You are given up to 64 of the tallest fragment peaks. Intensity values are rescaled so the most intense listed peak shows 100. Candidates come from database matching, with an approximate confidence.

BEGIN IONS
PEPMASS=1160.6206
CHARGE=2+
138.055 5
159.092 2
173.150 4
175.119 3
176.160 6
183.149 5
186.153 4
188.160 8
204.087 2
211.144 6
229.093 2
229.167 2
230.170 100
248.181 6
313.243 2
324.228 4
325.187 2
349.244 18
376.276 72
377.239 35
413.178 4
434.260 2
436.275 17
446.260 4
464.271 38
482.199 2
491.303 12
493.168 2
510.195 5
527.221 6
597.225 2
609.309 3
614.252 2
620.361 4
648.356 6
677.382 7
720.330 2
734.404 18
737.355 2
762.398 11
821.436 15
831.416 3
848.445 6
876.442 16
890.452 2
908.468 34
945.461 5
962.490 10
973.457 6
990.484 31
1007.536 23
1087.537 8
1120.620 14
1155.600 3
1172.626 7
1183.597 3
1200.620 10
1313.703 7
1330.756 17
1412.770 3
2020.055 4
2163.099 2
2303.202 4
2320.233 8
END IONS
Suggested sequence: [TMT6plex]-FSPSNNNPIIVSSGWDK[TMT6plex]
Match probability: 99%
Runners-up: none
Formula: C99[13C]8H164N24[15N]2O31; Precursor mass error: +0.1 ppm; Explained intensity: 87%; Cleavages seen: 15 of 16; Precursor neutral mass: 2319.227 Da
Annotation:
230.170,intact tag
376.276,y1
464.271,b2
377.239,b1
908.468,y6
990.484,b7
1007.536,y7
349.244,a1
734.404,y4
1330.756,y10
436.275,a2
876.442,b6
821.436,y5
1120.620,y8
491.303,y2
762.398,b5
1200.620,b9
962.490,a7
2320.233,prec
1087.537,b8
1172.626,a9
1313.703,b10
677.382,y3
973.457,b7-NH3
648.356,b4
211.144,int. PI
848.445,a6
527.221,int. PSNNN
183.149,int. PI-CO
446.260,b2-H2O
324.228,int. PII
413.178,int. PSNN
620.361,a4
1183.597,b9-NH3
1412.770,b11
325.187,int. NPI
890.452,y6-H2O
159.092,imm. W
229.093,int. NN

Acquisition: Recorded for this sample: organism: Eulimnogammarus cyaneus; material: whole body; mixed conditions: heat shock (24.6 °C, 24 h), control 6 °C before and after exposition, pooled reference. The proteins underwent trypsin digestion. The mass spectrometer used for acquisition was Q Exactive. Fragments with a clear isotope pattern were recalculated as singly charged ions.